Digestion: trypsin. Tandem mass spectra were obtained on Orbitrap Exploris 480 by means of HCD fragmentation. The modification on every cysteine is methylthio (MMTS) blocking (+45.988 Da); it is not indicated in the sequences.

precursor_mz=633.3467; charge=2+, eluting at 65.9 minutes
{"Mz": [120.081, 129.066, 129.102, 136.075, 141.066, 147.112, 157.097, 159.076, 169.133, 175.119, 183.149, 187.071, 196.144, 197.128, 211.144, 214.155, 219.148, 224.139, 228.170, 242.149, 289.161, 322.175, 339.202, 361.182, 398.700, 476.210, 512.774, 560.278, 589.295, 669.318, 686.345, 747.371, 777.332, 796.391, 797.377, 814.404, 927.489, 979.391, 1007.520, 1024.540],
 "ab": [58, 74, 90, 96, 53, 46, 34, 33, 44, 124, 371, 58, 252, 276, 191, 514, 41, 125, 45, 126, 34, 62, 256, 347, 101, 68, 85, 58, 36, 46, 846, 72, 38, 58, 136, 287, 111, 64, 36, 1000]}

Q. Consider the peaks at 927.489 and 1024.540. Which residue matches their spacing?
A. Measured gap 97.051 versus residue mass 97.053: a match to proline (P).

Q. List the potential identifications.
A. QLPIQPIDGER
Probability correct: 0.99

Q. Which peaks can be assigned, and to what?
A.
m/z 1024.54: y9
m/z 686.35: y6
m/z 214.16: a2
m/z 183.15: int LP-CO
m/z 361.18: y3
m/z 814.40: y7
m/z 339.20: b3
m/z 211.14: int LP
m/z 797.38: y7-NH3
m/z 242.15: b2
m/z 224.14: b2-H2O
m/z 175.12: y1
m/z 927.49: y8
m/z 398.70: y7-H2O^2+
m/z 512.77: y9^2+
m/z 476.21: y4
m/z 322.18: b3-NH3
m/z 796.39: y7-H2O
m/z 187.07: int GE
m/z 669.32: y6-NH3
m/z 1007.52: y9-NH3
m/z 589.30: y5
m/z 159.08: int GE-CO

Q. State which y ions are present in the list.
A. y1, y3, y4, y5, y6, y7, y8 and y9.

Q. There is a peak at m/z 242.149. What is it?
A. m/z 242.149 corresponds to b2, i.e. the first 2 residues (QL), charge 1+.